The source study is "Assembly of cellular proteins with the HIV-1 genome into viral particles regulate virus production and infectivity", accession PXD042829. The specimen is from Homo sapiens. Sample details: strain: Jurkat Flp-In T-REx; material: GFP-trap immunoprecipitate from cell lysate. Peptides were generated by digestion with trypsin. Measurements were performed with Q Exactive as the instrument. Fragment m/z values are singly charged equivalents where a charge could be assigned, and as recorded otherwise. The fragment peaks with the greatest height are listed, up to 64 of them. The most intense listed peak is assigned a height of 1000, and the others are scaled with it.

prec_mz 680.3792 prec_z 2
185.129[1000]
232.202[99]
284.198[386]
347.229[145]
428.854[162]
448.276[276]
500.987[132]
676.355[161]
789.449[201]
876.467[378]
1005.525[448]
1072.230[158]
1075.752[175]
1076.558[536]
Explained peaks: 347.229 y3 +SIK; 448.276 y4 +T; 676.355 y6 +NN; 789.449 y7 +L; 876.467 y8 +S; 1005.525 y9 +E; 1076.558 y10 +A; 185.129 b2 +AI; 284.198 b3 +V
Suggested sequence: AIVAESLNNTSIK
Conf.: 0.99
PTMs: none | Calculated monoisotopic mass: 1358.7405 Da | Error: +2.4 ppm | Share of listed intensity explained: 83% | Source protein: Replication factor C subunit 1 (RFC1, P35251) | Protein positions: 688-700 | Neutral mass: 1358.744 Da | Order taken from the database: A1-I2, S11-K13